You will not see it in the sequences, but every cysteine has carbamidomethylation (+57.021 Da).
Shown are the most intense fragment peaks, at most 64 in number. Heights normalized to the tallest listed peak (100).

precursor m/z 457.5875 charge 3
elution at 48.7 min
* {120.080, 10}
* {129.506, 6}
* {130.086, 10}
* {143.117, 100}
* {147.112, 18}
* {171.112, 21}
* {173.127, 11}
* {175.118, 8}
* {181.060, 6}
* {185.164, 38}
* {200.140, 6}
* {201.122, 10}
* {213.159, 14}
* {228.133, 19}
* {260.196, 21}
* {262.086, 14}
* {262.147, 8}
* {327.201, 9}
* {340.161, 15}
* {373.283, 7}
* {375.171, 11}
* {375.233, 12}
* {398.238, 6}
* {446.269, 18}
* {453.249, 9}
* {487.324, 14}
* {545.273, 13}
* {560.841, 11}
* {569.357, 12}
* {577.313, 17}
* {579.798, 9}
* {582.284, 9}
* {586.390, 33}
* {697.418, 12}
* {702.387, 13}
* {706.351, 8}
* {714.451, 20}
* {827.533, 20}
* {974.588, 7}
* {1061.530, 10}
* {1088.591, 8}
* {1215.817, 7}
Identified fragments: 175.118 is y1 +R, 262.147 is y2 +S, 375.233 is y3 +L, 446.269 is y4 +A, 577.313 is y5 +M, 706.351 is y6 +E, 1061.530 is y11, 579.798 is y12²⁺ +P, 213.159 is b2 +LV, 185.164 is a2, 340.161 is internal-PGGGA
Candidate: LVPGGGALEMALSR
Conf.: 0.99
Not ruled out: none in contention
Calculated mass: 1369.7388 Da
Mass error: +1.4 ppm
Explained intensity: 25%
Protein match: T-complex protein 1 subunit gamma (cct-3, Q9N4J8)
Protein's organism: Caenorhabditis elegans
Neutral mass: 1369.741 Da
Residues the ladder does not order: L1-V2, G4-L8

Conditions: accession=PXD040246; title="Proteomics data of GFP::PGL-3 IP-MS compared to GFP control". This sample is of Caenorhabditis elegans origin. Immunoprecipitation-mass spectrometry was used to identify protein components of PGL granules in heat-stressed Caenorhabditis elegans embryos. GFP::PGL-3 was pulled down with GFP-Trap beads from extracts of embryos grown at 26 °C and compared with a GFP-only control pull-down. The sample: material: embryos; treatment: heat stress (26 °C); extract: GFP-Trap immunoprecipitation. The protease here was trypsin. For these measurements the instrument was Orbitrap Exploris 480 and fragmentation was done by HCD.